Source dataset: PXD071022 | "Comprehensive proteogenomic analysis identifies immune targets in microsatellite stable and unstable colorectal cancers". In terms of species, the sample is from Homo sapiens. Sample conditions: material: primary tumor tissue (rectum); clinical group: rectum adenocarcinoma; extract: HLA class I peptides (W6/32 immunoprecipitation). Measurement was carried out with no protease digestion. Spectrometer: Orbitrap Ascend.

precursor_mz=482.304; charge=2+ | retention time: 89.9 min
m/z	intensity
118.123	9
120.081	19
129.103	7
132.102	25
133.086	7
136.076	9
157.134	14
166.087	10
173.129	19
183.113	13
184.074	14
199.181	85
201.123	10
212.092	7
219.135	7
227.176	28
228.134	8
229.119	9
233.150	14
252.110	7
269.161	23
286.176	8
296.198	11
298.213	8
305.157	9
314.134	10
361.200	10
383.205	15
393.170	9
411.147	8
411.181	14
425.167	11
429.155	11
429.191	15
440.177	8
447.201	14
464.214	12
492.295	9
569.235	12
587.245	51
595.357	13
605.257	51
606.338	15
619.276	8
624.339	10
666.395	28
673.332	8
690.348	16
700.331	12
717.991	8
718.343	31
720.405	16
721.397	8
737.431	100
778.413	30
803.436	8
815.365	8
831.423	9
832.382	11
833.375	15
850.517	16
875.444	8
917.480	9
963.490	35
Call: ILAAIVNHL
Reliability: 99%
Modified residues: none; Elemental formula: C45H78N12O11; Source protein: Nuclear receptor subfamily 2 group C member 2 (NR2C2, P49116); Residues: 443-451; Species: Homo sapiens; Order not fixed by the main ion series: I5-V6
Peak assignments:
132.102 y1
269.161 y2
383.205 y3
595.357 y5
666.395 y6
737.431 y7
850.517 y8
227.176 b2
298.213 b3
720.405 y7-NH3
199.181 a2